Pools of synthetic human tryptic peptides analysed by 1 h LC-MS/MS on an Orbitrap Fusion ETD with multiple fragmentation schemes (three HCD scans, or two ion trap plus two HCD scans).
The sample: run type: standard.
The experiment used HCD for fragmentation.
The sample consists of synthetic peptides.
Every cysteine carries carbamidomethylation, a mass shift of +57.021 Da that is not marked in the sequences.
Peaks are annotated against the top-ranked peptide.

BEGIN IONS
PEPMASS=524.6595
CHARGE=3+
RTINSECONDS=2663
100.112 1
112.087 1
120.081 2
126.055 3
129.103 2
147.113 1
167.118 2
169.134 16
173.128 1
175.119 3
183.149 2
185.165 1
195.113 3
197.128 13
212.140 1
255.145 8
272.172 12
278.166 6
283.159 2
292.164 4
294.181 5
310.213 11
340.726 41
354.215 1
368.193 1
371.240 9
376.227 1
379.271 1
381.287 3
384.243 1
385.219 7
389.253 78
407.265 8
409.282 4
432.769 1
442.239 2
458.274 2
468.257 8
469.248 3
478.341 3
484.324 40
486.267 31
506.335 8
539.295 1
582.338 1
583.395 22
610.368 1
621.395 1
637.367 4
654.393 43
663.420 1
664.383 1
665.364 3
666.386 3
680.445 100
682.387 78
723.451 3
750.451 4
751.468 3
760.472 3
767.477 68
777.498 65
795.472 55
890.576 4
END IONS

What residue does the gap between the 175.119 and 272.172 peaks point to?
Observed 97.053, residue mass 97.053, matched to proline (P).

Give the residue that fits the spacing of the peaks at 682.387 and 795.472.
The spacing comes out at 113.085. That corresponds to leucine or isoleucine (L/I), residue mass 113.084.

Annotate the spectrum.
  175.119 y1 +R
  272.172 y2 +P
  371.240 y3 +V
  484.324 y4 +L
  583.395 y5 +V
  680.445 y6 +P
  340.726 y6++
  777.498 y7 +P
  389.253 y7++
  890.576 y8 +L
  385.219 b3 +RVE
  486.267 b4 +T
  292.164 b5++ +P
  682.387 b6 +V
  795.472 b7 +L
  255.145 y2-NH3
  354.215 y3-NH3
  663.420 y6-NH3
  760.472 y7-NH3
  120.081 b2-NH3++
  368.193 b3-NH3
  468.257 b4-H2O
  283.159 b5-H2O++
  664.383 b6-H2O
  665.364 b6-NH3
  458.274 a4
  654.393 a6
  767.477 a7
  167.118 int. PP-CO
  169.134 int. PV-CO
  195.113 int. PP
  197.128 int. PV
  294.181 int. PPV
  310.213 int. PVL
  407.265 int. PVLP
  409.282 int. PVLV
  506.335 int. PPVLV
  112.087 imm. R-NH3

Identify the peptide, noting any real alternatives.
{"RVETPVLPPVLVPR": 0.99}

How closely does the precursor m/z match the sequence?
Error in ppm: +0.5 (calculated m/z 524.6592).

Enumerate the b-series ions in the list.
b3, b4, b5, b6 and b7.

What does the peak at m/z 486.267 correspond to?
What appears at m/z 486.267 is b4, namely the first 4 residues (RVET), charge 1+.

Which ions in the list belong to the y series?
y1, y2, y3, y4, y5, y6, y7 and y8.